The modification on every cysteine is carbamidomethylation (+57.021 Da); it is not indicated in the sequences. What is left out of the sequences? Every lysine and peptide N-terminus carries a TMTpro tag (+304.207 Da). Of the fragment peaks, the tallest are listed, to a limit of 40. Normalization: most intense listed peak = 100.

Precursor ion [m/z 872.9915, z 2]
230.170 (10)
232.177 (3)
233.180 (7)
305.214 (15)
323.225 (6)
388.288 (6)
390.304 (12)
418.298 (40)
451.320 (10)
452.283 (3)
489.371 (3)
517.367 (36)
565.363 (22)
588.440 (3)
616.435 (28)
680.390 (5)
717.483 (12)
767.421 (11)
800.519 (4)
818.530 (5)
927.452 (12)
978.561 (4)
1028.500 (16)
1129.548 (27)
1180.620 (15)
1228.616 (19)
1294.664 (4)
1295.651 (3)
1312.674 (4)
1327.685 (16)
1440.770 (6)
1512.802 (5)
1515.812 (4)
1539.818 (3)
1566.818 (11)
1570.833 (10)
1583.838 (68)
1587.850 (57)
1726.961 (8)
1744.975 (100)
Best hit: LVVTTCSDNK
Confidence: 99%
Next best: none found
Elemental formula: C62[13C]14H131N15[15N]4O24S; Monoisotopic mass: 1743.9686 Da; Error: -0.1 ppm; Backbone bonds with an ion: 9 of 9; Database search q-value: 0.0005; Termini: one end was not made by the enzyme; Stretches of unproven order: none
Marked peaks:
305.214: cleaved tag
390.304: a1
418.298: b1
451.320: y1
489.371: a2
517.367: b2
565.363: y2
588.440: a3
616.435: b3
680.390: y3
717.483: b4
767.421: y4
800.519: b5-H2O
818.530: b5
927.452: y5
978.561: b6
1028.500: y6
1129.548: y7
1180.620: b8
1228.616: y8
1294.664: b9
1327.685: y9
1744.975: precursor

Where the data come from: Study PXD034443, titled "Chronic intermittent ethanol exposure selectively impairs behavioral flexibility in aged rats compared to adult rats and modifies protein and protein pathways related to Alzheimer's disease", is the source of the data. The sample derives from Rattus norvegicus. Sample details: material: hippocampus; time: aged (70 weeks old at start); tmt mix: ethanol gavage and water gavage rats; fraction: 10. Proteolytic enzyme: trypsin. The spectra were recorded on Q Exactive HF.